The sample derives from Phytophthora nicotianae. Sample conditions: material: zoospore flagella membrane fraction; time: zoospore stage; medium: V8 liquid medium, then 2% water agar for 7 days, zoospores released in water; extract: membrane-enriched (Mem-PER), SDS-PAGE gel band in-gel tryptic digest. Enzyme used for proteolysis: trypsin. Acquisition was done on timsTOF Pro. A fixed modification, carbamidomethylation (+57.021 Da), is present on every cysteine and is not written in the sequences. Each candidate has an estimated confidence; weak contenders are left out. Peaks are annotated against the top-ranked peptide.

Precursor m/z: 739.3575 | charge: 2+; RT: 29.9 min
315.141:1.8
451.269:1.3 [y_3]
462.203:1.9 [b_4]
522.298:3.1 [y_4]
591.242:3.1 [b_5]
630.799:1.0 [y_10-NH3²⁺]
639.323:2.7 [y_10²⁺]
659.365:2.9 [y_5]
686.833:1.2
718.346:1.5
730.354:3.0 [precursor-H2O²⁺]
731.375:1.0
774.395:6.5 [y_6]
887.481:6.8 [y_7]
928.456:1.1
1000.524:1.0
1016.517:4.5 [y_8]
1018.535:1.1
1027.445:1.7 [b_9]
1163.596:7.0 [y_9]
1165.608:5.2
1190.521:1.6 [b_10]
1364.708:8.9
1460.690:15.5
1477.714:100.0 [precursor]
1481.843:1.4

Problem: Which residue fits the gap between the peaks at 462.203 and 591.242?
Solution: gap=129.039; residue=glutamate (E); residue mass=129.043

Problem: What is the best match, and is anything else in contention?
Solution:
1. (+42.01)-ASNFELDHAYLR	very strong

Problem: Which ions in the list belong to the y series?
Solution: y3, y4, y5, y6, y7, y8, y9 and y10.

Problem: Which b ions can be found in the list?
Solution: b4, b5, b9 and b10.